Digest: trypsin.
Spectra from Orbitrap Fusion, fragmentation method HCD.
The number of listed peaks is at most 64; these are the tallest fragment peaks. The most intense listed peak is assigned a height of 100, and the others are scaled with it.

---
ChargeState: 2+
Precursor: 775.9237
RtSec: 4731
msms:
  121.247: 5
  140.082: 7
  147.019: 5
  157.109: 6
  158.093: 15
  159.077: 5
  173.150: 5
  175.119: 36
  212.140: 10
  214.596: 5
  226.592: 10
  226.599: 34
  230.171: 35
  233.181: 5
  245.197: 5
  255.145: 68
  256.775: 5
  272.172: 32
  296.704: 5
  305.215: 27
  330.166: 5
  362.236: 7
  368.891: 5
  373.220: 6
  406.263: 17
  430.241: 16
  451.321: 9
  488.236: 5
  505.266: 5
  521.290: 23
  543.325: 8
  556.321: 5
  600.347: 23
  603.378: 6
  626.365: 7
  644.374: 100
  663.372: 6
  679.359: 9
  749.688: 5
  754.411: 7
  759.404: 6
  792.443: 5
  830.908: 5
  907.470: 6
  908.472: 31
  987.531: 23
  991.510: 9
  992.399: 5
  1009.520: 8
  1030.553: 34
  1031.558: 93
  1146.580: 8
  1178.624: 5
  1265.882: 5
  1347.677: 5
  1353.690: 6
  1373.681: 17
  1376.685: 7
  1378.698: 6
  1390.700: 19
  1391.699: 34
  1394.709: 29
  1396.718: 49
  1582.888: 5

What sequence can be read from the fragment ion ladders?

The neutral mass calculated from the precursor m/z 775.9237 and charge 2+ is 1549.833 Da.

y series, reading in from the C-terminus, initial value water plus a proton (19.018):
y1 175.119: +156.101 = R
y2 272.172: +97.053 = P
y3 373.220: +101.048 = T
y4 430.241: +57.021 = G
y5 543.325: +113.084 = L/I
y6 644.374: +101.049 = T
y7 759.404: +115.030 = D
y(n) 1030.553: +271.149 = a gap of unknown composition
From the end of the y ladder to the whole peptide (MH+): 520.29 = maybe D + T, or E + S, after taking off the terminal +304.21; order not shown

b series read N-terminus first; origin at a proton (1.007):
b1 406.263: +405.256 = T with the terminal +304.21
b2 521.290: +115.027 = D
b4 679.359: +158.069 = maybe A + S, or G + T; order not shown
b5 792.443: +113.084 = L/I
b6 907.470: +115.027 = D
b(n) 1178.624: +271.154 = a gap of unknown composition
Taking water and the last b ion from MH+ leaves 354.21 = a gap of unknown composition

Partial sequence: [TMTpro]-TD[158.069]LDTLGTPR. I and L are not distinguished.

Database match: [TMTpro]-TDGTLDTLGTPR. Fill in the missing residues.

GT weighs 158.069, for the gap of 158.069.
The peptide's calculated mass is 1549.827 Da.

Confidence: 0.99
Interpreted peaks: 157.109 -> y1-H2O | 158.093 -> y1-NH3 | 175.119 -> y1 | 255.145 -> y2-NH3 | 272.172 -> y2 | 305.215 -> intact tag | 330.166 -> internal-TLD | 373.220 -> y3 | 406.263 -> b1 | 430.241 -> y4 | 521.290 -> b2 | 543.325 -> y5 | 626.365 -> y6-H2O | 644.374 -> y6 | 679.359 -> b4 | 759.404 -> y7 | 792.443 -> b5 | 907.470 -> b6 | 1030.553 -> y10 | 1178.624 -> b9